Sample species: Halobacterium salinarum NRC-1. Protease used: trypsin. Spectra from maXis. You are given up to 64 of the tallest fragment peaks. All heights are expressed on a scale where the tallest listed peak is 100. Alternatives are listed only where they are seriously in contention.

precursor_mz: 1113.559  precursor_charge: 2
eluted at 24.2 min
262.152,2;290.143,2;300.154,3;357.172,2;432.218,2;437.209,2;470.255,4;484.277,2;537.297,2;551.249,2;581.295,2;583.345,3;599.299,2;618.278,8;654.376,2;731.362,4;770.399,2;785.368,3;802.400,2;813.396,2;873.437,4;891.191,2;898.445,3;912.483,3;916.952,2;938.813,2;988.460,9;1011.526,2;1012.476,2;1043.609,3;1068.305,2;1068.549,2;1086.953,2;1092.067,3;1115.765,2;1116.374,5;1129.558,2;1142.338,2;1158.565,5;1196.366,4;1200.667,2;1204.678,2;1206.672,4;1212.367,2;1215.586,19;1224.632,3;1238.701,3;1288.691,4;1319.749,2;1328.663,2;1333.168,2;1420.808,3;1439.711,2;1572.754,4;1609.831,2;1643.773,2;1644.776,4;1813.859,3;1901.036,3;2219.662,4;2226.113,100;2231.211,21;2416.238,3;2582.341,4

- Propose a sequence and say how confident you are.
  AVEIGLADEIGGLDAAIADAADR [0.99]

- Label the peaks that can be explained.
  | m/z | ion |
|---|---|
| 290.143 | y2 |
| 432.218 | y4 |
| 618.278 | y6 |
| 731.362 | y7 |
| 802.400 | y8 |
| 873.437 | y9 |
| 988.460 | y10 |
| 1158.565 | y12 |
| 1215.586 | y13 |
| 1328.663 | y14 |
| 1643.773 | y17 |
| 300.154 | b3 |
| 470.255 | b5 |
| 583.345 | b6 |
| 654.376 | b7 |
| 898.445 | b9 |
| 1011.526 | b10 |
| 1068.549 | b11 |
| 785.368 | y8-NH3 |
| 1439.711 | y15-H2O |
| 2226.113 | p |
| 357.172 | internal-GLAD |